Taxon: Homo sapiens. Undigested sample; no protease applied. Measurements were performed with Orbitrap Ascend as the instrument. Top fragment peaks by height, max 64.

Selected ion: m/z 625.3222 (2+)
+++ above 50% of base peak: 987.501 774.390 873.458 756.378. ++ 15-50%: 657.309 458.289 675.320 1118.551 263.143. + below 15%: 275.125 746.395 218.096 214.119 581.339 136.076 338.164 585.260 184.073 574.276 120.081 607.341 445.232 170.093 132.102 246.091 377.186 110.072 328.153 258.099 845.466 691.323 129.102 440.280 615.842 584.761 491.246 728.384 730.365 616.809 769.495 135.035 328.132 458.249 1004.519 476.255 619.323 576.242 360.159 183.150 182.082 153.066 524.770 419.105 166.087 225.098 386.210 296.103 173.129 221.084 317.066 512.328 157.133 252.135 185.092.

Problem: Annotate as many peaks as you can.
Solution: immonium H (110.072), y1 (132.102), int(VN) (214.119), int(NM-CO) (218.096), int(NM) (246.091), y2 (263.143), b2 (275.125), b3-H2O (328.153), b6++ (338.164), y3-NH3 (360.159), y3 (377.186), b4 (445.232), y4 (476.255), b5 (574.276), precursor-NH3++ (616.809), b6-H2O (657.309), b6 (675.320), a7 (746.395), b7-H2O (756.378), b7 (774.390), a8 (845.466), b8 (873.458), b9 (987.501), b10 (1118.551)

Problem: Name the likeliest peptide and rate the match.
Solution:
1) HHAVETVVNML	confident

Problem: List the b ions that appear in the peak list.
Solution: b2, b4, b5, b6, b7, b8, b9 and b10.

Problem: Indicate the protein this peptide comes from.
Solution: Dedicator of cytokinesis protein 9 (DOCK9, Q9BZ29), residues 994 to 1004.